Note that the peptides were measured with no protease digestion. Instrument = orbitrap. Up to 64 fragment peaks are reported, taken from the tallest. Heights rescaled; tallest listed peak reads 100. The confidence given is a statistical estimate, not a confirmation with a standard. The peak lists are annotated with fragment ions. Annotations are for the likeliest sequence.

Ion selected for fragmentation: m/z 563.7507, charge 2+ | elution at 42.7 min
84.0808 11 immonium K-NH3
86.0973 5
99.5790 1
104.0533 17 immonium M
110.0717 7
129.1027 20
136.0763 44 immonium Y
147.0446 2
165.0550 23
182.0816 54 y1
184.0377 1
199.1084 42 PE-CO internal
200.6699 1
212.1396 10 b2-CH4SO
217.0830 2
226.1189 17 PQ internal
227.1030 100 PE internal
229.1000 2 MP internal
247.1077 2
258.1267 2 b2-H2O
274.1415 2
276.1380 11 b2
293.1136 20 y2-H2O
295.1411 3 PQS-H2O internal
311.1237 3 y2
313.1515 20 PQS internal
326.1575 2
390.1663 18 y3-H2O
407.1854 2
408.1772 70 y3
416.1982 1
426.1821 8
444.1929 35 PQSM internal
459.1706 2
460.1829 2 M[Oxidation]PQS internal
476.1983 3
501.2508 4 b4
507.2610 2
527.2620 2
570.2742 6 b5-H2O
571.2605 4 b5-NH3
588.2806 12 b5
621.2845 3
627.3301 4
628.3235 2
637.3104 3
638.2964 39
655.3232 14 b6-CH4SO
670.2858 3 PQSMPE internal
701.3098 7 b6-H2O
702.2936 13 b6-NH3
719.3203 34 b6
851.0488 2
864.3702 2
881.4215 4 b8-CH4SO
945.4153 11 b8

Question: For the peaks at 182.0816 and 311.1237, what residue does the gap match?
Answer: The residue mass of glutamate (E) is 129.0426, which matches the gap of 129.0421.

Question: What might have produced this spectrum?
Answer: KM[Oxidation]PQSMPEY - high